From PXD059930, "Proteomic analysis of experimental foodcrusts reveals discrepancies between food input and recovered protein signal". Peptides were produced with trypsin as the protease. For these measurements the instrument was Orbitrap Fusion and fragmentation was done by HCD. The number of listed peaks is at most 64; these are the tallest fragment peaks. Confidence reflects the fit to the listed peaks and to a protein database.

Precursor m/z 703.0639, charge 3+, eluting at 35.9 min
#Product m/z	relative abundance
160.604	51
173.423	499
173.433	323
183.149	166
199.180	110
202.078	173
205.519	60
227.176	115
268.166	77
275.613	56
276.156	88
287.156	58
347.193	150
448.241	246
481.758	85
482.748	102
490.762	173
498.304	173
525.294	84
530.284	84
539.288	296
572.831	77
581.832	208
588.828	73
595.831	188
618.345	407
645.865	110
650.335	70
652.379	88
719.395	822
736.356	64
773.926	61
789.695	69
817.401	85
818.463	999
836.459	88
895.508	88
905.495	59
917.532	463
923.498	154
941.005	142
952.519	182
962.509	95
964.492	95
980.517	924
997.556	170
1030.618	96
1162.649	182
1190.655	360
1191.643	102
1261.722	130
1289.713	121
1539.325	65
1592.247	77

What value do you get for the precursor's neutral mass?
Taking the proton mass 1.00728 off the m/z and then multiplying by 3 gives 2106.170 Da.

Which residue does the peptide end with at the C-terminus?
K, lysine.

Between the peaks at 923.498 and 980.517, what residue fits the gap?
The difference is 57.019, which corresponds to glycine (G), residue mass 57.021.

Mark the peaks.
y2 (276.156); y3 (347.193); y4 (448.241); y6 (618.345); y7 (719.395); y8 (818.463); y9 (917.532); y10 (1030.618); y19^2 (941.005); y20^2 (997.556); b2 (227.176); b4 (498.304); b6 (652.379); b8 (836.459); b9 (923.498); b10 (980.517); b10^2 (490.762); b11^2 (539.288); b12 (1190.655); b12^2 (595.831); b13 (1289.713); b10-H2O (962.509); b10-H2O^2 (481.758); b11-H2O^2 (530.284); a2 (199.180); a10 (952.519); a13 (1261.722); GPL internal (268.166)

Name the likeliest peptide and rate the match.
{"ILDRPGPSSGPLVVTGLTAEK": "99%"}

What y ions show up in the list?
y2, y3, y4, y6, y7, y8, y9, y10, y19 and y20.

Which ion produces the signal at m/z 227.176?
m/z: 227.176 | Ion: b2 | Description: the first 2 residues (IL), charge 1+

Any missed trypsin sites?
It has none.